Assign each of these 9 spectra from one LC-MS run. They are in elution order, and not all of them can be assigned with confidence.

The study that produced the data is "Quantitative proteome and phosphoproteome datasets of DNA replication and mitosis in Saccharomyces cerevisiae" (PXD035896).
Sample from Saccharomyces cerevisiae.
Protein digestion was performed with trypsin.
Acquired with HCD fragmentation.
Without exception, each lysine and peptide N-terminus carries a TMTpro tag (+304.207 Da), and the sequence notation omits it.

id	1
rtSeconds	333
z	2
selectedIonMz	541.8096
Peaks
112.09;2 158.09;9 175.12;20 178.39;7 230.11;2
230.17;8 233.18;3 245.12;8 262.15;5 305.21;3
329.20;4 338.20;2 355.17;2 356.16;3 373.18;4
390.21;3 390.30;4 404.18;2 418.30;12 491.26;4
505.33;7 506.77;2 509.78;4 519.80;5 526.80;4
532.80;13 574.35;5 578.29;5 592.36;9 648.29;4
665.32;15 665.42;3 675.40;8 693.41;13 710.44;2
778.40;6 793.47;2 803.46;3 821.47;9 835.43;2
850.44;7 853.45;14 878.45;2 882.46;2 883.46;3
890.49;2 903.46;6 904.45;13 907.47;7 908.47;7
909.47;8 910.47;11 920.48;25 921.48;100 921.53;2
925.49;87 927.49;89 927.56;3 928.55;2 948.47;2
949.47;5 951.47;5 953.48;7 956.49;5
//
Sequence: LSSTQSR
Match confidence: strong, 95%
Organism: Saccharomyces cerevisiae
Annotated peaks:
y1	175.12
y2	262.15
y3	390.21
y4	491.26
y5	578.29
y6	665.32
b1	418.30
b2	505.33
b3	592.36
b4	693.41
b5	821.47
y1-NH3	158.09
y2-NH3	245.12
y3-NH3	373.18
y6-NH3	648.29
b3-H2O	574.35
b4-H2O	675.40
b5-H2O	803.46
b6-H2O	890.49
a1	390.30
a4	665.42
a5	793.47
parent-H2O^2	532.80
SSTQ internal	404.18
R-NH3 immonium	112.09
tag ion	305.21

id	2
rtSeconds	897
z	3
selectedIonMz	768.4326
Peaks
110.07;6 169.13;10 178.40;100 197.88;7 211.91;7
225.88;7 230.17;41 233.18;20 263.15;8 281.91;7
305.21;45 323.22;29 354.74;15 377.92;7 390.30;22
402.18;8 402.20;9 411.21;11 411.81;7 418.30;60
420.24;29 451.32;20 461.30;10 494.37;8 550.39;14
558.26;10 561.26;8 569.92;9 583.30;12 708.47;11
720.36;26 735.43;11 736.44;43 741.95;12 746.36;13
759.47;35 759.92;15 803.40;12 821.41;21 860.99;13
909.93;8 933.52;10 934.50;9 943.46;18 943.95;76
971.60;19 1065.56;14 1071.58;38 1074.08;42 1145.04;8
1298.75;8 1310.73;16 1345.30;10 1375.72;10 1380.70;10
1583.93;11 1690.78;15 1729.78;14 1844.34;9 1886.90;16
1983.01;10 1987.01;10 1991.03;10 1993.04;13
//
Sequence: no peptide assigned

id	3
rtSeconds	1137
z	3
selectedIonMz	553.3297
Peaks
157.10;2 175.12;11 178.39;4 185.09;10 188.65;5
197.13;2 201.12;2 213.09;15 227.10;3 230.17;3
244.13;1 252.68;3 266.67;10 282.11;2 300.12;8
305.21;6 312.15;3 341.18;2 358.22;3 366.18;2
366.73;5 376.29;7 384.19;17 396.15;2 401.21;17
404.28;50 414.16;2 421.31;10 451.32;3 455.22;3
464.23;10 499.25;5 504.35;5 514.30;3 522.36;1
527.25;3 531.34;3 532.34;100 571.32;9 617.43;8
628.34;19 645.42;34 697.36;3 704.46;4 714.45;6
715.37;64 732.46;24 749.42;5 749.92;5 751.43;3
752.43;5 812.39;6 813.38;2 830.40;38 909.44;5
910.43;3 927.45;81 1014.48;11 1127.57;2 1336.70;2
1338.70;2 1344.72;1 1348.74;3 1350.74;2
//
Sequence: none found

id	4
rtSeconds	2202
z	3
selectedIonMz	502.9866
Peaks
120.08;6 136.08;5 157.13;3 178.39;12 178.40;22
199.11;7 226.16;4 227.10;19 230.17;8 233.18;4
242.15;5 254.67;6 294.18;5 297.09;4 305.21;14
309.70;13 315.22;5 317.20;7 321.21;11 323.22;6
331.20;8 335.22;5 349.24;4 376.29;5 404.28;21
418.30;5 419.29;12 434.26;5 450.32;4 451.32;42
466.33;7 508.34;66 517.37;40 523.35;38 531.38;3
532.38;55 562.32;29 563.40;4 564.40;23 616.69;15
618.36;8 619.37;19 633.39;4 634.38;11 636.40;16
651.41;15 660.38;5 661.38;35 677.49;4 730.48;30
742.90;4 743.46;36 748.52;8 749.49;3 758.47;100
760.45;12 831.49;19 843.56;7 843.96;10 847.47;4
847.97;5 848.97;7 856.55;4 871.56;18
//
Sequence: no confident match

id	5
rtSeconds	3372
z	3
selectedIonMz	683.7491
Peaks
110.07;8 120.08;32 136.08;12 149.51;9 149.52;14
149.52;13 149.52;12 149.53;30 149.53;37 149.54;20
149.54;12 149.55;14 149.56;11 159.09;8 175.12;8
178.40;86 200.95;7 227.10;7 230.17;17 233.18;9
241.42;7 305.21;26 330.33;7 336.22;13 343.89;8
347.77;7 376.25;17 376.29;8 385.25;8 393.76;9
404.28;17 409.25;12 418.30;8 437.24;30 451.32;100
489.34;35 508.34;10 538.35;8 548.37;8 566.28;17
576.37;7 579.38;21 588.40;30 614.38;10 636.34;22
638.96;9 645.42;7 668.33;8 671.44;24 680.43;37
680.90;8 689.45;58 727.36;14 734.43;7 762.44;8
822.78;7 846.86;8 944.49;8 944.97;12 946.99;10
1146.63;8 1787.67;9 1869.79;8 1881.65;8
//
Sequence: no peptide assigned

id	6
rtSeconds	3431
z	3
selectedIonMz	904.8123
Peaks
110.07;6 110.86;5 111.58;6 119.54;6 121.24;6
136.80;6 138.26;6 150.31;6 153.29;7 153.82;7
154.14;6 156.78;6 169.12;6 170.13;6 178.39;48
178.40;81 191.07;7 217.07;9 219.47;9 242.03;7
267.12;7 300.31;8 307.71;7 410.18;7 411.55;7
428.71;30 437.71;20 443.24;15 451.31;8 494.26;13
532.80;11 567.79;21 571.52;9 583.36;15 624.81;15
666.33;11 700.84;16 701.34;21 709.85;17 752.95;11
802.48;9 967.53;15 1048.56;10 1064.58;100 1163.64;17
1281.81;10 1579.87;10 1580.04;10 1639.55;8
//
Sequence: DESHTLFNTSLVPPTLNVPGNR
Match confidence: strong, 90%
Organism: Saccharomyces cerevisiae
Annotated peaks:
y4	443.24
y9	967.53
y10	1064.58
y10^2	532.80
y11	1163.64
b5^2	437.71
b6^2	494.26
b7^2	567.79
b8^2	624.81
b5-H2O^2	428.71
b9-H2O^2	666.33
b10-H2O^2	709.85
H immonium	110.07

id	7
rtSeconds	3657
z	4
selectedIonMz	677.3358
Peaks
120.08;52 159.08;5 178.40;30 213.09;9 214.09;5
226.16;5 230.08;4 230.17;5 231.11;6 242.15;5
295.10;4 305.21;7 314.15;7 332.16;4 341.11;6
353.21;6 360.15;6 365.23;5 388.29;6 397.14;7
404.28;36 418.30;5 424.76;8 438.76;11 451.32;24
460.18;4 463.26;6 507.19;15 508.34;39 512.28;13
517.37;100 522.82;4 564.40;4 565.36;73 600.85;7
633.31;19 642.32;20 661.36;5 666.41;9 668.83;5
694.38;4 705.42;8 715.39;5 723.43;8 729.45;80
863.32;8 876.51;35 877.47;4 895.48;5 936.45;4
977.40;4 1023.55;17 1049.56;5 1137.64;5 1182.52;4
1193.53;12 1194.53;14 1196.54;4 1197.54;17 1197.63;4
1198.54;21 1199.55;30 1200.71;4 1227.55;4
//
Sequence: none found

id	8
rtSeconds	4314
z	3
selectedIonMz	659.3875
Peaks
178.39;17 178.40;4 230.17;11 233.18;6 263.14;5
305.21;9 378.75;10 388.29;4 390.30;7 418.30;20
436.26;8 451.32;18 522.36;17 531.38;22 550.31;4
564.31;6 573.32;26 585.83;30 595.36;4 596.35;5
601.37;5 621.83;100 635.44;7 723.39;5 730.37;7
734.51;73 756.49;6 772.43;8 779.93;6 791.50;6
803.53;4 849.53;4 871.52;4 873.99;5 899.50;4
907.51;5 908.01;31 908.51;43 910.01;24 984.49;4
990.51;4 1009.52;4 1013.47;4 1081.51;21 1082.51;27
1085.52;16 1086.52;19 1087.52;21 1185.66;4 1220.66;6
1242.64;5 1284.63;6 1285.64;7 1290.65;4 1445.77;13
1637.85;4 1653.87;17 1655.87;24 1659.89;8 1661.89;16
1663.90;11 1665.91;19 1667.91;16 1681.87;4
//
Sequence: no reliable match

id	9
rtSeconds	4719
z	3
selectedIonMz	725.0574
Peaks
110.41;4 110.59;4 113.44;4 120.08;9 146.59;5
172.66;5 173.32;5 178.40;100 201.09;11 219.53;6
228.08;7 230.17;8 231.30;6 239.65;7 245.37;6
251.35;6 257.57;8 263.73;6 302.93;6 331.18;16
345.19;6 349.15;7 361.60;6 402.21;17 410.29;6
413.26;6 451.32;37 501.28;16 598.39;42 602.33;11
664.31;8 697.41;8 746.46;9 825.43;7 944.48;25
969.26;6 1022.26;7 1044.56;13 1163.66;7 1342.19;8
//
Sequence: unknown